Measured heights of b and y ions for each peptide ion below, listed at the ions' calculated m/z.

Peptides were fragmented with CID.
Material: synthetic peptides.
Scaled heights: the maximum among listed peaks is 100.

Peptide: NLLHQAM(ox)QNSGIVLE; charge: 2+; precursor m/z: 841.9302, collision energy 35
261.145;2.7 y2
341.218;1.6 b3
360.213;6.0 y3
473.297;0.9 y4
478.277;5.8 b4
530.318;2.0 y5
577.275;3.4 b10^2+
605.785;10.2 b11^2+
606.336;6.6 b5
617.350;4.2 y6
662.327;42.9 b12^2+
677.373;11.3 b6
711.862;80.6 b13^2+
728.367;5.8 y13^2+
731.393;5.0 y7
768.404;100.0 b14^2+
784.909;6.0 y14^2+
824.408;44.8 b7
859.452;3.0 y8
952.467;5.8 b8
1006.487;3.3 y9
1066.510;11.0 b9
1077.525;1.7 y10
1153.542;6.5 b10
1205.583;24.9 y11
1210.563;5.4 b11
1323.647;33.1 b12
1342.642;4.6 y12
1422.716;10.6 b13
1455.726;0.5 y13
1535.800;1.3 b14

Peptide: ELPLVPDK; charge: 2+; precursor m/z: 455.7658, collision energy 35
147.113;0.7 y1
243.134;15.4 b2
262.140;1.1 y2
286.176;0.1 y5^2+
334.703;92.6 y6^2+
340.187;0.5 b3
359.193;100.0 y3
391.245;1.0 y7^2+
458.261;0.1 y4
552.339;2.0 b5
571.345;2.3 y5
649.392;0.4 b6
668.398;46.5 y6
764.419;0.3 b7
781.482;0.2 y7

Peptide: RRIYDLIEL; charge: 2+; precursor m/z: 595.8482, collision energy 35
261.145;3.1 y2
295.182;2.7 b4^2+
313.210;1.3 b2
352.696;100.0 b5^2+
374.229;1.0 y3
409.238;20.2 b6^2+
426.294;0.8 b3
465.780;24.9 b7^2+
487.313;3.9 y4
517.798;0.9 y8^2+
530.301;74.3 b8^2+
589.357;2.7 b4
602.340;0.2 y5
704.384;18.7 b5
765.403;0.2 y6
817.468;1.5 b6
878.487;0.2 y7
930.552;2.2 b7
1034.588;1.0 y8
1059.595;0.7 b8

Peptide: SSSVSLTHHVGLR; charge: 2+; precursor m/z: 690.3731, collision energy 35
262.103;7.2 b3
288.203;19.7 y2
345.224;24.0 y3
361.172;1.9 b4
400.201;21.5 b8^2+
410.233;100.0 y7^2+
444.293;35.1 y4
448.204;2.7 b5
466.775;5.2 y8^2+
510.291;36.6 y9^2+
518.265;2.4 b10^2+
559.825;14.7 y10^2+
561.288;6.8 b6
581.352;68.0 y5
603.317;34.3 b12^2+
603.341;34.3 y11^2+
646.857;16.6 y12^2+
662.336;14.7 b7
718.411;59.4 y6
799.394;14.3 b8
819.458;60.1 y7
932.542;21.5 y8
936.453;19.6 b9
1019.574;50.1 y9
1035.522;26.5 b10
1092.543;6.6 b11
1118.643;2.9 y10
1205.627;17.3 b12
1205.675;17.3 y11

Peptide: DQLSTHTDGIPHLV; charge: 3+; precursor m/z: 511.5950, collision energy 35
231.170;1.3 y2
233.145;1.1 y4^2+
244.093;32.3 b2
289.687;0.4 y5^2+
318.197;0.6 y6^2+
341.661;1.2 b6^2+
357.177;9.5 b3
368.229;0.5 y3
375.711;0.4 y7^2+
392.185;0.6 b7^2+
426.235;2.8 y8^2+
444.209;3.9 b4
449.699;3.3 b8^2+
465.282;24.6 y4
478.209;2.4 b9^2+
534.751;6.1 b10^2+
545.257;7.8 b5
545.288;7.8 y10^2+
578.366;1.1 y5
588.804;54.1 y11^2+
635.388;4.5 y6
645.346;100.0 y12^2+
651.807;4.2 b12^2+
682.315;1.4 b6
708.349;2.9 b13^2+
709.375;2.0 y13^2+
750.414;1.3 y7
783.363;0.2 b7
851.462;1.6 y8
898.390;0.2 b8
955.412;1.3 b9
988.521;0.2 y9
1068.496;0.2 b10
1089.569;0.1 y10